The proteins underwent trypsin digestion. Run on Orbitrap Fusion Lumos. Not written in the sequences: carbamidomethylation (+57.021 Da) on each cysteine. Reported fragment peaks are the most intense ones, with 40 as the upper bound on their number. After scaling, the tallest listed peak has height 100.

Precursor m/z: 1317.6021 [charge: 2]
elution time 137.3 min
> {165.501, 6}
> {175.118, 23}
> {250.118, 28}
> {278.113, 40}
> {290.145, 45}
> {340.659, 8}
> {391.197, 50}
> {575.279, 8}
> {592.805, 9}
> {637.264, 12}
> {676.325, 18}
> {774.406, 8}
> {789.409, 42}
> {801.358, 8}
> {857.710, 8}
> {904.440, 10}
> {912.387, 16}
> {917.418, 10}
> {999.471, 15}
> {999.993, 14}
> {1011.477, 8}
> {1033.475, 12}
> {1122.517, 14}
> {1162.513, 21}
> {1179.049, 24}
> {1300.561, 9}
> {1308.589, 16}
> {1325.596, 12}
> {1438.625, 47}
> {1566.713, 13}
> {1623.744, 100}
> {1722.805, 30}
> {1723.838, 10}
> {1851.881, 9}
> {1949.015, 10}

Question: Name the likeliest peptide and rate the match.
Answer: NYIMDFQVGKEFEEDLTGIDDR
Probability correct: 0.99

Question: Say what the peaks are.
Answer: 175.118 y1 | 290.145 y2 | 575.279 y5 | 676.325 y6 | 789.409 y7 | 904.440 y8 | 1033.475 y9 | 1162.513 y10 | 1438.625 y12 | 1566.713 y13 | 1623.744 y14 | 1722.805 y15 | 999.471 y17 2+ | 1122.517 y19 2+ | 1179.049 y20 2+ | 278.113 b2 | 391.197 b3 | 637.264 b5 | 912.387 b7 | 1325.596 b11 | 801.358 b13 2+ | 917.418 y16-NH3 2+ | 250.118 a2 | 1308.589 parent-H2O 2+

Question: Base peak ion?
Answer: That peak, m/z 1623.744, is y14: the last 14 residues (GKEFEEDLTGIDDR), charge 1+.

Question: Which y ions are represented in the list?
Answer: y1, y2, y5, y6, y7, y8, y9, y10, y12, y13, y14, y15, y17, y19 and y20.

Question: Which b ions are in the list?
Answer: b2, b3, b5, b7, b11 and b13.